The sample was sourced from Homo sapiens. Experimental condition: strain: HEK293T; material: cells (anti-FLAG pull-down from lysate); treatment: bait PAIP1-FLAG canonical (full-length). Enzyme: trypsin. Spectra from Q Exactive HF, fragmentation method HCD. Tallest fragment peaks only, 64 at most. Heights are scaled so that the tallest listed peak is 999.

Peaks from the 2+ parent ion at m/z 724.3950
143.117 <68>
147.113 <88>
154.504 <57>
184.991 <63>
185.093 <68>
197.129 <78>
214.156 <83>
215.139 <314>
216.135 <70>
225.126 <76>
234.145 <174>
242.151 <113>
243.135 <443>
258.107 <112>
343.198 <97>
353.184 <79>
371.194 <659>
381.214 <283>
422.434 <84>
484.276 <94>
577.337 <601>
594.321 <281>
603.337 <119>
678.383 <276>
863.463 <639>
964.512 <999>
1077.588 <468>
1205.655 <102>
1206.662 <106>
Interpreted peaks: y1 at 147.113 | y2 at 234.145 | y3 at 381.214 | y5 at 577.337 | y6 at 678.383 | y8 at 863.463 | y9 at 964.512 | y10 at 1077.588 | y11 at 1205.655 | y11 2+ at 603.337 | b2 at 243.135 | b3 at 371.194 | b4 at 484.276 | y2-H2O at 216.135 | y11-H2O 2+ at 594.321 | b2-H2O at 225.126 | b3-H2O at 353.184 | a2 at 215.139 | a3 at 343.198 | int PV at 197.129 | int QL-CO at 214.156 | int QL at 242.151 | int EQ at 258.107 | y11 isotope at 1206.662
ID: LEQLTGQTPVFSK (0.99)
Mods: none
Formula: C65H106N16O21
Precursor mass error: +2.5 ppm
Bond coverage: 9 of 12
Neutral mass: 1446.775 Da
Peptide ends: one end was not made by the enzyme
Residues the ladder does not order: L1-E2, G6-Q7, P9-V10